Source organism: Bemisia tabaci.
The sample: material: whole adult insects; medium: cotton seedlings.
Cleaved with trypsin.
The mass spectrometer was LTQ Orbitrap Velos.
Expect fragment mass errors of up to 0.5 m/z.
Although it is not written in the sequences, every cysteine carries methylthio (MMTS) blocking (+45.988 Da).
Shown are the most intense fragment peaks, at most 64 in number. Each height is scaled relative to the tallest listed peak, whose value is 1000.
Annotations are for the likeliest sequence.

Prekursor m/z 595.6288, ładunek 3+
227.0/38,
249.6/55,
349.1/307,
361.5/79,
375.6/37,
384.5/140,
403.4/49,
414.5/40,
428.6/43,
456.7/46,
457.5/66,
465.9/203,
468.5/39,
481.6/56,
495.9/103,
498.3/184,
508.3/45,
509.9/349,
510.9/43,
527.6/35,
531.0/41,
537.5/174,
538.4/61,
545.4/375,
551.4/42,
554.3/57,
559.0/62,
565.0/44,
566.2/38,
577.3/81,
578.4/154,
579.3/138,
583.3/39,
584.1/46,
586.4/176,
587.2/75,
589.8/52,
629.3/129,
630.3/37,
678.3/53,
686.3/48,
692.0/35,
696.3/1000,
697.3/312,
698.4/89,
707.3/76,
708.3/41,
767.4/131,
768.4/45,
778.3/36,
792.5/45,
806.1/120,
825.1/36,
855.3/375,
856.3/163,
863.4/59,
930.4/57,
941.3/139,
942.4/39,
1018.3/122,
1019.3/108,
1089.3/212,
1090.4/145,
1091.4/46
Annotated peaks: 498.3 (y4); 696.3 (y6); 349.1 (y6²⁺); 767.4 (y7); 384.5 (y7²⁺); 930.4 (y8); 465.9 (y8²⁺); 692.0 (y12²⁺); 403.4 (b3); 629.3 (b5); 855.3 (b7); 1018.3 (b8); 509.9 (b8²⁺); 1089.3 (b9); 545.4 (b9²⁺); 806.1 (b14²⁺); 678.3 (y6-H2O); 630.3 (b5 M+1); 697.3 (y6 M+1); 768.4 (y7 M+1); 856.3 (b7 M+1); 1090.4 (b9 M+1)
Possible sequences:
1. FVRPEPEYAPTHGER 99%
Molecular formula: C80H117N23O24 | Explained intensity: 62% | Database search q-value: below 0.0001 | Observed mass: 1783.865 Da | Residues whose order the peaks leave open: F1-R3, P4-E5, P6-E7, P10-T11, H12-E14